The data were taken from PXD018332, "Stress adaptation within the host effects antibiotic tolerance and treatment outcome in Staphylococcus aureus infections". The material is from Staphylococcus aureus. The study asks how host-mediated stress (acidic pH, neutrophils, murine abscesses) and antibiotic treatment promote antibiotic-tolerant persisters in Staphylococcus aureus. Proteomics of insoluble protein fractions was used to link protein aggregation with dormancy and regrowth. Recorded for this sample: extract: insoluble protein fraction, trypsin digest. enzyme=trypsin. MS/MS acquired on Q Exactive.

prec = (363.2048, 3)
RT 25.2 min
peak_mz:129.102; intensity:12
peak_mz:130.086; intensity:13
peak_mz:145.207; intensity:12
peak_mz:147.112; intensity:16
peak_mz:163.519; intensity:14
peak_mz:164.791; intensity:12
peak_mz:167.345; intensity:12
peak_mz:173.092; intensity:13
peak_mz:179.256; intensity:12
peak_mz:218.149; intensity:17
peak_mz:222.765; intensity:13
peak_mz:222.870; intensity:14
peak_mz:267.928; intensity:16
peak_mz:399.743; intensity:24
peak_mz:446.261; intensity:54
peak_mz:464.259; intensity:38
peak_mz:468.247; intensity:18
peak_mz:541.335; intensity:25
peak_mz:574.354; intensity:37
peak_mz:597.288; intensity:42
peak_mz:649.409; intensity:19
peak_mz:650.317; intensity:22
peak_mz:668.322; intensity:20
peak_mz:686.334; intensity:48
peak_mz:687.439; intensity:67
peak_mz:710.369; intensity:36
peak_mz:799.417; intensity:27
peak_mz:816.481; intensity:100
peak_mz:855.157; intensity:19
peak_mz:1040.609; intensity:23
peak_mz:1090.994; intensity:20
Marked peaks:
129.102	y1-18
130.086	y1-17
147.112	y1
218.149	y2
399.743	y7-18^2
446.261	y4
464.259	y8-18^2
574.354	y5
687.439	y6
816.481	y7
Peptide: AAEELKDIAK
Assignment confidence: 99%
Chemical formula: C47H82N12O17 | Precursor mass error: +0.4 ppm | Backbone bonds with an ion: 6 of 9 | Species: Staphylococcus aureus